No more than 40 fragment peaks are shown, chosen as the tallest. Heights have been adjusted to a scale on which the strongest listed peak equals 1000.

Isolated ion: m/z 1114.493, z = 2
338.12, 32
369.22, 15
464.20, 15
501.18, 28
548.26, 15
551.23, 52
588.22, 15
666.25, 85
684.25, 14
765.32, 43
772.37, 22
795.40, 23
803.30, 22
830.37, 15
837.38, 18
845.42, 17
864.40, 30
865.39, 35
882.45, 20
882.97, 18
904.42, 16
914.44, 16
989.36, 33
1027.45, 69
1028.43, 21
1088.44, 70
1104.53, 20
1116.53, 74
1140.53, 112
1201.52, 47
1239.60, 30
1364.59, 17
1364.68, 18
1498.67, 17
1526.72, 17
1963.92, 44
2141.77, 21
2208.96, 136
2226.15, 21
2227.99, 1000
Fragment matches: 338.12 -> b_2; 464.20 -> y_3; 501.18 -> b_3; 551.23 -> y_4; 588.22 -> b_4; 666.25 -> y_5; 684.25 -> b_5-H2O; 765.32 -> y_6; 803.30 -> b_6; 864.40 -> y_7; 989.36 -> b_8; 1027.45 -> y_8; 1088.44 -> b_9; 1140.53 -> y_9; 1201.52 -> b_10; 1239.60 -> y_10; 1364.59 -> b_11; 1526.72 -> y_13
Assignment: C[Propionamide]YYSNTDAVIYVVDSC[Propionamide]DR
Match confidence: 99%
Next best: nothing close
Calculated monoisotopic mass: 2226.9562 Da
Share of listed intensity explained: 31%
Bonds covered: 13 of 17
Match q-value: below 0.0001
From protein: ADP-ribosylation factor-like protein 1 (ARL1, P40616)
Location: 80-97
Taxon: Homo sapiens
Measured neutral mass: 2226.971 Da
Stretches of unproven order: C1-Y2, D7-A8, C16-R18

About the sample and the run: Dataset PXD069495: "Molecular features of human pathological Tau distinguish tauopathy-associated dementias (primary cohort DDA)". Material from Homo sapiens was analysed. Conditions of this sample: material: cerebral cortex; clinical group: chronic traumatic encephalopathy; extract: sarkosyl-insoluble fraction. The digesting enzyme was trypsin. MS/MS acquired on timsTOF Pro.